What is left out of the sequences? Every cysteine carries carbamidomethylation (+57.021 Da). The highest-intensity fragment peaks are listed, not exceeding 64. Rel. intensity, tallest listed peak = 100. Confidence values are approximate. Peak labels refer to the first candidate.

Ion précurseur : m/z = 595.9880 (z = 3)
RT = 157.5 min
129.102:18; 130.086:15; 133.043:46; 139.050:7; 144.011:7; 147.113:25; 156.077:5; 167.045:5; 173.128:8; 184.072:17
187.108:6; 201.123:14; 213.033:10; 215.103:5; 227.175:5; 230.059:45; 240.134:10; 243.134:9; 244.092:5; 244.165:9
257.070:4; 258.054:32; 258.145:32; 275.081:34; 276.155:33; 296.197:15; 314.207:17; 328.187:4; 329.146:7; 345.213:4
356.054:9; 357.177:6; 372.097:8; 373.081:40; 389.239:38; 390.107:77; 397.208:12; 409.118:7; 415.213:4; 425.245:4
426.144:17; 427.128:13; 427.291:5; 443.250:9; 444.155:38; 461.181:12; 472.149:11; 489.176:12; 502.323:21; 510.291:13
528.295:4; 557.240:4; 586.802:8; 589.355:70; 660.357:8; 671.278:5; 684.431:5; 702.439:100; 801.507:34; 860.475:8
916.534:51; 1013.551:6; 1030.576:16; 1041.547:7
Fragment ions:
- 147.113: y1
- 129.102: y1-H2O
- 130.086: y1-NH3
- 244.165: y2
- 660.357: y6
- 860.475: y8
- 357.177: b3
- 244.092: b2
- 345.213: y3
- 328.187: y3-NH3
Leading candidate: NEILDEVISLSQ[Deamidated]VTPK
Estimated confidence: moderate, 80%

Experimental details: Organism(s): Mus musculus. Protease used: trypsin. For these measurements the instrument was Q Exactive Plus and fragmentation was done by HCD.